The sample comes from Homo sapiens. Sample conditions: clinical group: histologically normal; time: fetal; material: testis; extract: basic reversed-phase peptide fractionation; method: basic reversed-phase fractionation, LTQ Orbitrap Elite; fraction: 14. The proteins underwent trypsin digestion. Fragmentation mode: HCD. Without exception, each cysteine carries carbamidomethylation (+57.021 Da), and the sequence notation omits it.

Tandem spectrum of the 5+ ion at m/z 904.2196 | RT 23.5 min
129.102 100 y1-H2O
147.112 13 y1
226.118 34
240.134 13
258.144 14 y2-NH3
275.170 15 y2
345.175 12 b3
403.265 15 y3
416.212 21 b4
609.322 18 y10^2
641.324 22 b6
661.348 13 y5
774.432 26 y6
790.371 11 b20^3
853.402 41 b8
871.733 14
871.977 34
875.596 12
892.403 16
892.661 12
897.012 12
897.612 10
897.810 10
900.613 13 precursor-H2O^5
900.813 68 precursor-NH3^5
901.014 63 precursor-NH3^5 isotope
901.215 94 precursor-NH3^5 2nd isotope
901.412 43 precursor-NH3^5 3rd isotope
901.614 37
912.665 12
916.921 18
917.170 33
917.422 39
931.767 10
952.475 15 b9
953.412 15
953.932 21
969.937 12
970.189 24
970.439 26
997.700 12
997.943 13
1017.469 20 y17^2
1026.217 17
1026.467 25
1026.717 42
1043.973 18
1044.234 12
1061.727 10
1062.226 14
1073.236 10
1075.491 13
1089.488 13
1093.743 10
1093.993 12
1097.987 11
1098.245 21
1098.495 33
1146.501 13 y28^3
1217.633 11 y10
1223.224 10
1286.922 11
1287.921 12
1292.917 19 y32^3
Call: KTDAPQPDVKEEEEEKEEEKDKGDEEEEGEEKLEEKQK - 0.90
Cleavages seen: 14 of 37
From protein: Calnexin (CANX, P27824)
Taxon: Homo sapiens
Stretches of unproven order: K1-D3, P5-Q6, P7-D8, E11-K20, K22-E28, G29-K32